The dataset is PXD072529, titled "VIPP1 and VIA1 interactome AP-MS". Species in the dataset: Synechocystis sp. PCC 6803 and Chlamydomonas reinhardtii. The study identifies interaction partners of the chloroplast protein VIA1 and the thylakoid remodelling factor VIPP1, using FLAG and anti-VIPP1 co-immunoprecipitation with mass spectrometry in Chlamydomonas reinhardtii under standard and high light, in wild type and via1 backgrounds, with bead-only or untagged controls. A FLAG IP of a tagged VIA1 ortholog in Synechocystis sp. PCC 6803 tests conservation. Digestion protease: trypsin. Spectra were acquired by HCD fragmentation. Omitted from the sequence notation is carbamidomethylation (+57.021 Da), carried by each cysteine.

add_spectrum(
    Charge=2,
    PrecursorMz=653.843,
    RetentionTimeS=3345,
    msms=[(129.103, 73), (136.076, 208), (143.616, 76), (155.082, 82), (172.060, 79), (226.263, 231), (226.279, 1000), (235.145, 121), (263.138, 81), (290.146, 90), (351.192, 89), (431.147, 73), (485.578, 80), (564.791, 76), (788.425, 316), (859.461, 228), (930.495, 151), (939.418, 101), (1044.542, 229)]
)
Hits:
1. VYNAASVQALRD (90%)
Molecular formula: C56H91N17O19
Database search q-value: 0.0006
Source protein: ribose-phosphate diphosphokinase (CHLRE_08g378850v5, A0A2K3DHX3)
Neutral mass: 1305.671 Da
Residues whose order the peaks leave open: V1-Y2, S6-L10, R11-D12
Labelled peaks: 136.076 is immonium Y, 235.145 is a2, 263.138 is b2, 290.146 is y2, 788.425 is y7, 859.461 is y8, 930.495 is y9, 1044.542 is y10